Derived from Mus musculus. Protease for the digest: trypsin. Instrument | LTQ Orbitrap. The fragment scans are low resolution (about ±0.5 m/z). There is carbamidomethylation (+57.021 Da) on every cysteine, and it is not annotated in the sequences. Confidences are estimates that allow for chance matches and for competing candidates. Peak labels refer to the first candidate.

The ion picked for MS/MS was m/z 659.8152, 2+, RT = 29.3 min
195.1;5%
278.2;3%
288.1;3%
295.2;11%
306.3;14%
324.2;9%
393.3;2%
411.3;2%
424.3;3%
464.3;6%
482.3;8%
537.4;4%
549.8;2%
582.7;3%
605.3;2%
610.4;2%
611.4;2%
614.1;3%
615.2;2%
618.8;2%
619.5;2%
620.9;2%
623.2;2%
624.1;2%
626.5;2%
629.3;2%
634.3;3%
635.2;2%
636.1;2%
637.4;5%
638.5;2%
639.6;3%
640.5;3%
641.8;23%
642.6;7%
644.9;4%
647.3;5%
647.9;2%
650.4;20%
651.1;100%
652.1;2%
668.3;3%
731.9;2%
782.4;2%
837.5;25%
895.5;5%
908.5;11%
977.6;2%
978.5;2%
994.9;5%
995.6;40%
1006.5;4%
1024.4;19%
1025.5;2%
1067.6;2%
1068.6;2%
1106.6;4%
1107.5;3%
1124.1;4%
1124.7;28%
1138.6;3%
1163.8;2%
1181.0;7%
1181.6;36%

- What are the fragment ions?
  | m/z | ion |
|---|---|
| 295.2 | y2 |
| 424.3 | y3 |
| 537.4 | y4 |
| 837.5 | y6 |
| 908.5 | y7 |
| 995.6 | y8 |
| 1124.7 | y9 |
| 1181.6 | y10 |
| 195.1 | b2 |
| 324.2 | b3 |
| 482.3 | b5 |
| 668.3 | b6 |
| 782.4 | b7 |
| 895.5 | b8 |
| 1024.4 | b9 |
| 1138.6 | b10 |
| 278.2 | y2-17 |
| 634.3 | y5-17 |
| 977.6 | y8-18 |
| 1106.6 | y9-18 |
| 306.3 | b3-18 |
| 393.3 | b4-18 |
| 464.3 | b5-18 |
| 650.4 | b6-18 |
| 1006.5 | b9-18 |
| 651.1 | precursor-18^2 |
| 1025.5 | b9 13C |

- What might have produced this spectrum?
  HGESAWNLENR(+6.02)
ID confidence: confident, 99%
Also possible: none found

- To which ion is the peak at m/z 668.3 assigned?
  Peak m/z 668.3 -> b6: the first 6 residues (HGESAW), charge 1+.

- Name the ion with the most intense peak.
  The ion observed at m/z 651.1 is precursor-18^2. It represents the whole peptide after loss of water.

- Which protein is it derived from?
  Phosphoglycerate mutase 1 (Pgam1, Q9DBJ1), residues 11 to 21.

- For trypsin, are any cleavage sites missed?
  No, none.